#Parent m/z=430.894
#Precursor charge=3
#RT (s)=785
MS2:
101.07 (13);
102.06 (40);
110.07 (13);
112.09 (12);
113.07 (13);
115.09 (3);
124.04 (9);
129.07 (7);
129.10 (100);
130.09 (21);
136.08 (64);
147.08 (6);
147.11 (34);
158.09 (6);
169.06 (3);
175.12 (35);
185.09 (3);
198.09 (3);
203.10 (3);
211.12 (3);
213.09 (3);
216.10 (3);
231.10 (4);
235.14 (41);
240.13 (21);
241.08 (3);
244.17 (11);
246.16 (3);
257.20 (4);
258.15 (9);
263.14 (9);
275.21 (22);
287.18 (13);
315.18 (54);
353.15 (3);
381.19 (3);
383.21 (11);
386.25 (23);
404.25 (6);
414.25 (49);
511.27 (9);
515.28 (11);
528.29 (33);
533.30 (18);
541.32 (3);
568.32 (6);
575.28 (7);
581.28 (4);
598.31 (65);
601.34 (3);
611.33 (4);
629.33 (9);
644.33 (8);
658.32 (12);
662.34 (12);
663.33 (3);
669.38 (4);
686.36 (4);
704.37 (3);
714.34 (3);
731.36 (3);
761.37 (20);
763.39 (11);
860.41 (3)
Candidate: RSAVNTEEEKK - almost certain, 99%
Modified residues: none
Elemental formula: C52H91N17O21
From protein: Alpha-mannosidase 2 (MAN2A1, Q16706)
Stretches of unproven order: R1-A3
Assigned peaks: y1 (147.11), y2 (275.21), y3 (404.25), y4 (533.30), y5 (662.34), y6 (763.39), b3 (315.18), b3 2+ (158.09), b4 (414.25), b5 (528.29), b6 (629.33), y1-H2O (129.10), y1-NH3 (130.09), y2-H2O (257.20), y4-H2O (515.28), y4-H2O 2+ (258.15), y5-H2O (644.33), y7-NH3 (860.41), b6-H2O (611.33), a3 (287.18), a4 (386.25), a6 (601.34), immonium E (102.06), immonium R-NH3 (112.09)

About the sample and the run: Biological source: Homo sapiens. Experimental condition: material: cell line; strain: CAOV3. Peptides were produced with trypsin as the protease. The fragmentation method was HCD.